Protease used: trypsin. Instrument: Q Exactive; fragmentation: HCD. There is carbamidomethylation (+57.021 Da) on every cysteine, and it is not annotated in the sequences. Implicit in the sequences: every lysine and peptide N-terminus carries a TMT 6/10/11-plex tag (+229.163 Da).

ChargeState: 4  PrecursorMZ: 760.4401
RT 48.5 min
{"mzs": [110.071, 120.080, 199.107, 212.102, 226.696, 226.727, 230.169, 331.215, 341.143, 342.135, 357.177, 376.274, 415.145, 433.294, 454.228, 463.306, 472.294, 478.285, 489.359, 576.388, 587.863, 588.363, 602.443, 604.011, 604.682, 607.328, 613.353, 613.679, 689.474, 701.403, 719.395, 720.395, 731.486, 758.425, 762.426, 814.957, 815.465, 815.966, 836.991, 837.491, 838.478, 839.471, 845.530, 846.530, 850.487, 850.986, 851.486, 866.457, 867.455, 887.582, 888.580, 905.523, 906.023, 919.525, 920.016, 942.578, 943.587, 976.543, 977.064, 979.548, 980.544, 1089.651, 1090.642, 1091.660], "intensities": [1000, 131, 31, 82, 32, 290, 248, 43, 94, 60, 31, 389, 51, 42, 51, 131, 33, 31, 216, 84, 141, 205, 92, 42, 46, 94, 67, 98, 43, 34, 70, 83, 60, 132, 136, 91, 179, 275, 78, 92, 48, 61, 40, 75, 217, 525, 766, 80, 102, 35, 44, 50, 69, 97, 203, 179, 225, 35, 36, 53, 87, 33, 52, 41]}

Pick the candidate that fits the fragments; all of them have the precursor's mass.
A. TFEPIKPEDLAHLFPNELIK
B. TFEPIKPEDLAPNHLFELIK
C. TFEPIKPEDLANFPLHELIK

Selected: A, TFEPIKPEDLAHLFPNELIK.

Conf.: 99%
Annotated peaks:
110.071 immonium H
120.080 immonium F
230.169 cleaved tag
331.215 b1
341.143 internal-PNE
342.135 internal-PED
357.177 internal-NEL
376.274 y1
454.228 internal-PNEL
478.285 b2
489.359 y2
587.863 b6++
588.363 b6++ iso1
602.443 y3
607.328 b3
731.486 y4
758.425 b9++
814.957 b10++
845.530 y5
850.487 b11++
942.578 y6
1089.651 y7